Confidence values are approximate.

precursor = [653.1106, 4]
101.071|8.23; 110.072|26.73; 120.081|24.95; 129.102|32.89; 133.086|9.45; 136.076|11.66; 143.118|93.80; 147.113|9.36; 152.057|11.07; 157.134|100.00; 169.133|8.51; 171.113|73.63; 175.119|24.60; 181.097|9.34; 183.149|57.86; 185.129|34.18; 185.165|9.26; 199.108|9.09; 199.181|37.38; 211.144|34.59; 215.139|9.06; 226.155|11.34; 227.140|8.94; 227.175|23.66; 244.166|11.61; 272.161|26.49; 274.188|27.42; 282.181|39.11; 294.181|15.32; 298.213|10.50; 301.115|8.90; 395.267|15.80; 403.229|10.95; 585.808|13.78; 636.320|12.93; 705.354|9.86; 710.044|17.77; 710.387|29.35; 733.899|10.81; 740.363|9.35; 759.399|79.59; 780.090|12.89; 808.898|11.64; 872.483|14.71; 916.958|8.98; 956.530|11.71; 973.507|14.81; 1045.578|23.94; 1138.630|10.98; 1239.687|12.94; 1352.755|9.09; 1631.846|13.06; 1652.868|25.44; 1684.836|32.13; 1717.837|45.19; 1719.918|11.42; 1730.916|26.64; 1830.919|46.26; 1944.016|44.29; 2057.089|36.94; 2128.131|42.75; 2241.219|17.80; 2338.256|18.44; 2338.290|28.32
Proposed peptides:
1. GLTPLAILLTHAHFDHIGALDEVR (confident, 99%)
Mods: none | Elemental formula: C119H189N33O33 | Calculated monoisotopic mass: 2608.4126 Da | Error: +0.3 ppm | Share of listed intensity explained: 72% | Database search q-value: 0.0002 | From protein: Probable metallo-hydrolase YqgX (yqgX, P54501) | Protein positions: 44-67 | Order not fixed by the main ion series: G1-L2, A12-H13, F14-H16, G18-D21
Peak labels:
175.12 → y1
274.19 → y2
403.23 → y3
759.40 → y7
872.48 → y8
636.32 → y11^2
740.36 → y13^2
808.90 → y14^2
1717.84 → y15
1830.92 → y16
1944.02 → y17
2057.09 → y18
2128.13 → y19
710.04 → y19^3
2241.22 → y20
2338.26 → y21
780.09 → y21^3
171.11 → b2
272.16 → b3
1719.92 → b16-H2O
143.12 → a2
244.17 → a3
157.13 → int(LA-CO)
181.10 → int(TP-H2O)
183.15 → int(PL-CO)
185.13 → int(LA)
199.11 → int(TP)
199.18 → int(IL-CO)
211.14 → int(PL)
215.14 → int(LT)
227.18 → int(IL)
282.18 → int(PLA)
298.21 → int(LAI)
395.27 → int(PLAI)
110.07 → imm H
120.08 → imm F

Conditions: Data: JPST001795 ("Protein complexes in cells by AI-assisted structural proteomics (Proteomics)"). Sample organism: Bacillus subtilis subsp. subtilis str. 168. Cells lysed with lysozyme and sonication, proteins precipitated with chloroform/methanol, reduced, alkylated with acrylamide and digested with LysC/trypsin, then cleaned on C18 StageTips; 90 min reversed-phase nanoLC on a Q Exactive HF with HCD. Experimental condition: strain: 168. Digest: trypsin.